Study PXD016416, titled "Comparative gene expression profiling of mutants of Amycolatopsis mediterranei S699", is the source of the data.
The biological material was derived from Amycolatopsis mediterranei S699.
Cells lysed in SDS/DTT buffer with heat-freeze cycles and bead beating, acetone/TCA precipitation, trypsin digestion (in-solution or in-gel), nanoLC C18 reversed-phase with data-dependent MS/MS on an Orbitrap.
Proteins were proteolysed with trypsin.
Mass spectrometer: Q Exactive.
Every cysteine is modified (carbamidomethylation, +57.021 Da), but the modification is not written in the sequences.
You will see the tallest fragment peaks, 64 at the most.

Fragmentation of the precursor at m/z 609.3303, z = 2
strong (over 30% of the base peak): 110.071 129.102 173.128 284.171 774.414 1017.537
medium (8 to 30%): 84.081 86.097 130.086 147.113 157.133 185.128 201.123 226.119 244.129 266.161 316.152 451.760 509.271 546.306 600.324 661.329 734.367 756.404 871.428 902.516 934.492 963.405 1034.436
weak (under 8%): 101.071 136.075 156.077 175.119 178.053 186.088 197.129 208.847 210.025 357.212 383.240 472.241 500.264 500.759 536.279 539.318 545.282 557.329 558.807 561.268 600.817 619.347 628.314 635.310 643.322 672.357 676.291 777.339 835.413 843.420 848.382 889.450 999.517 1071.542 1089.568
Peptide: TVDKLDYVHK 99%
PTMs: none | Error: +0.7 ppm | Intensity explained: 77% | From protein: Elongation factor G (fusA, A0A9R0NRC4) | Residues: 492-501 | Measured neutral mass: 1216.646 Da | Residues the ladder does not order: none
Labelled peaks: immonium K-NH3 = 84.08; immonium L/I = 86.10; immonium H = 110.07; y1-H2O = 129.10; y1-NH3 = 130.09; immonium Y = 136.08; y1 = 147.11; a2 = 173.13; b2 = 201.12; int DK = 244.13; y2-H2O = 266.16; y2 = 284.17; b3 = 316.15; int DKL = 357.21; y3 = 383.24; y7 2+ = 451.76; int DKLD = 472.24; y8-H2O 2+ = 500.26; y8-NH3 2+ = 500.76; y8 2+ = 509.27; b9 2+ = 536.28; b5-H2O = 539.32; y4 = 546.31; b5 = 557.33; y9 2+ = 558.81; precursor-H2O 2+ = 600.32; precursor-NH3 2+ = 600.82; y5-H2O = 643.32; y5 = 661.33; b6 = 672.36; y6-H2O = 756.40; y6 = 774.41; b7 = 835.41; y7 = 902.52; b8 = 934.49; y8-H2O = 999.52; y8 = 1017.54; b9 = 1071.54